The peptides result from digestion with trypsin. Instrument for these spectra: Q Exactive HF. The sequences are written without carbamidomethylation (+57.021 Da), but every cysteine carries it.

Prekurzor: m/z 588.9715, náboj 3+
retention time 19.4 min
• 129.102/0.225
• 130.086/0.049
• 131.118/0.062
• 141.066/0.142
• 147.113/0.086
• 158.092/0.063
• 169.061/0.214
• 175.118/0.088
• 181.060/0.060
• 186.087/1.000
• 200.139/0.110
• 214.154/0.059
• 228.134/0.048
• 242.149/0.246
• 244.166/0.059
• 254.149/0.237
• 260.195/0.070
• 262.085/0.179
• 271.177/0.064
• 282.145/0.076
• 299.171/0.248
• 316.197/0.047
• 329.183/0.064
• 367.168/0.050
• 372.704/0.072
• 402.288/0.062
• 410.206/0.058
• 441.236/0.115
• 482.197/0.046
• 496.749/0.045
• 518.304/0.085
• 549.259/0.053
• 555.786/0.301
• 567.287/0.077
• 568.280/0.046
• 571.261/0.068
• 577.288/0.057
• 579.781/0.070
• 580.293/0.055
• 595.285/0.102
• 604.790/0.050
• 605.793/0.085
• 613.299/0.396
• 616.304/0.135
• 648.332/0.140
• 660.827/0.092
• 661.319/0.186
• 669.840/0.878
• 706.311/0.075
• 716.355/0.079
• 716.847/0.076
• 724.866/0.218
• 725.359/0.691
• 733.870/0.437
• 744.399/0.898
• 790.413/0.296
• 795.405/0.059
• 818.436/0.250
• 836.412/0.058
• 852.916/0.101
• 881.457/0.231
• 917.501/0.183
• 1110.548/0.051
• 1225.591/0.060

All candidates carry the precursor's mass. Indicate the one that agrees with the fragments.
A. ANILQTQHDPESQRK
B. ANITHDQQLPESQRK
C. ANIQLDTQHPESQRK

Option C. The matched b and y ions number 10 for A, 8 for B and 14 for C.

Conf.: very strong
Annotated peaks:
* 186.087 = b2+
* 744.399 = y6+
* 669.840 = y11++
* 725.359 = y12-NH3++
* 733.870 = y12++
* 613.299 = y10++
* 555.786 = y9++
* 790.413 = y13++
* 299.171 = b3+
* 242.149 = internal IQ
* 881.457 = y7+
* 129.102 = y1-H2O+
* 724.866 = y12-H2O++
* 169.061 = b2-NH3+
* 441.236 = y7++
* 200.139 = internal NI-CO
* 147.113 = y1+
* 518.304 = y4+
* 282.145 = b3-NH3+
* 372.704 = y6++
* 271.177 = a3+
* 158.092 = a2+
* 1225.591 = y10+
* 214.154 = internal IQ-CO
* 410.206 = b4-NH3+
* 604.790 = y10-NH3++
* 130.086 = y1-NH3+
* 228.134 = internal NI
* 482.197 = internal DTQH
* 496.749 = y8-NH3++